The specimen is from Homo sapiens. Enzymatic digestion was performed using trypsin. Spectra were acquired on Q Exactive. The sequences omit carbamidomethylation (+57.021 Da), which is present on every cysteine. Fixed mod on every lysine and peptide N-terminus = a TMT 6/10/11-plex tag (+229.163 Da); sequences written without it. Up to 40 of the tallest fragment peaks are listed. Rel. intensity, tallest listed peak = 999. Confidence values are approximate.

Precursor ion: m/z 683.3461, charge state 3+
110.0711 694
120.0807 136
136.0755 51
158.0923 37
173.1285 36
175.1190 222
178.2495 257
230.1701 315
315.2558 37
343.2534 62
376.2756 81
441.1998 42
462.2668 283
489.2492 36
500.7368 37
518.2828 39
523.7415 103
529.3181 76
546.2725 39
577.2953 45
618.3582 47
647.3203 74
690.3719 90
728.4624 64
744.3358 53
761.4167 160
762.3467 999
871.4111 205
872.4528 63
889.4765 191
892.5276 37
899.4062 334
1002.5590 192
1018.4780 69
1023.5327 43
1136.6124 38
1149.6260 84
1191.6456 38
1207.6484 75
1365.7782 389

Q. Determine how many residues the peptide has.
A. 17 residues.

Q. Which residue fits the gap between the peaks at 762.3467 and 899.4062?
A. Subtraction gives 137.0595, which matches the residue mass of histidine (H) (137.0589).

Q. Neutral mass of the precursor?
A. 2047.016 Da, from (m/z − 1.00728) × 3.

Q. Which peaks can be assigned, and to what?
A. 175.1190 y1 +R | 462.2668 y4 +SLS | 577.2953 y5 +D | 690.3719 y6 +L | 761.4167 y7 +A | 889.4765 y8 +Q | 1002.5590 y9 +I | 1149.6260 y10 +F | 489.2492 b3 +DGS | 546.2725 b4 +G | 647.3203 b5 +T | 762.3467 b6 +D | 899.4062 b7 +H | 523.7415 b8^2+ +F | 158.0923 y1-NH3 | 872.4528 y8-NH3 | 744.3358 b6-H2O | 441.1998 b7-H2O^2+ | 871.4111 a7 | 110.0711 Imm-H | 120.0807 Imm-F | 230.1701 intact tag

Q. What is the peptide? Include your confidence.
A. {"DGSGTDHFIQALDSLSR": "very strong"}